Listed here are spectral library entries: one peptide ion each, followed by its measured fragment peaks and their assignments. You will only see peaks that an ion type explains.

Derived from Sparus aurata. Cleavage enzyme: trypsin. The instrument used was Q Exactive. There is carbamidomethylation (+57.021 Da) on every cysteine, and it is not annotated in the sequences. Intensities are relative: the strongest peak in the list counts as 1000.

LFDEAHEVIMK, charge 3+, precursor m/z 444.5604
120.081 1000 (imm(F))
147.112 345 (y1)
110.072 334 (imm(H))
130.086 319 (y1-17)
129.102 289 (y1-18)
233.165 220 (a2)
278.153 201 (y2)
263.102 166 (internal FD)
104.053 150 (imm(M))
245.076 107 (internal DE)
619.346 95 (y5)
235.107 81 (internal FD-28)
536.263 80 (y9^2+)
338.144 78 (internal EAH)
479.258 67 (internal HEVI)
941.435 67 (b8)
320.135 66 (internal EAH-18)
756.406 61 (y6)
ID confidence: secure, 99%

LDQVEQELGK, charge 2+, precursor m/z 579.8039
86.097 1000 (imm(L/I))
84.045 347 (imm(E-18))
101.072 341 (imm(Q))
204.135 225 (y2)
147.113 205 (y1)
84.082 198 (imm(K-17))
703.358 188 (y6)
129.103 186 (y1-18)
317.218 185 (y3)
1045.518 183 (y9)
229.118 134 (b2)
ID confidence: secure, 99%

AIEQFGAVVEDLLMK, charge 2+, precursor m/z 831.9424
157.133 1000 (a2)
185.128 925 (b2)
1074.585 783 (y10)
240.098 694 (internal EQ-18)
847.457 645 (y7)
1221.651 570 (y11)
946.527 512 (y8)
258.108 458 (internal EQ)
120.081 392 (imm(F))
504.321 349 (y4)
278.153 347 (y2)
229.118 266 (internal VE)
314.170 266 (b3)
129.066 262 (internal GA)
748.390 259 (y6)
442.231 219 (b4)
201.122 216 (internal VE-28)
666.349 198 (y12-18^2+)
276.134 180 (internal QF)
391.237 170 (y3)
ID confidence: secure, 99%